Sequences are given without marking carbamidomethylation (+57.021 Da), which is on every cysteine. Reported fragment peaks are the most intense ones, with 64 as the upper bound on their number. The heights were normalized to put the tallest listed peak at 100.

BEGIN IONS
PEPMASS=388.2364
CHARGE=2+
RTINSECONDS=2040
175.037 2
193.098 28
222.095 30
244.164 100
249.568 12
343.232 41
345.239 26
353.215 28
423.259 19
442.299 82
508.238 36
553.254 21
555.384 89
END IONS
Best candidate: GYLVVPK
Chance of being right: 99%
Modified residues: none
Calculated monoisotopic mass: 774.4640 Da
Precursor mass error: -7.4 ppm
Explained intensity: 66%
Bonds covered: 4 of 6
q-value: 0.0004
Observed mass: 774.458 Da
Ion assignments: 193.098 [a2] | 244.164 [y2] | 343.232 [y3] | 442.299 [y4] | 555.384 [y5]

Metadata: Proteins were cut into peptides with trypsin. Acquisition was done on timsTOF Pro.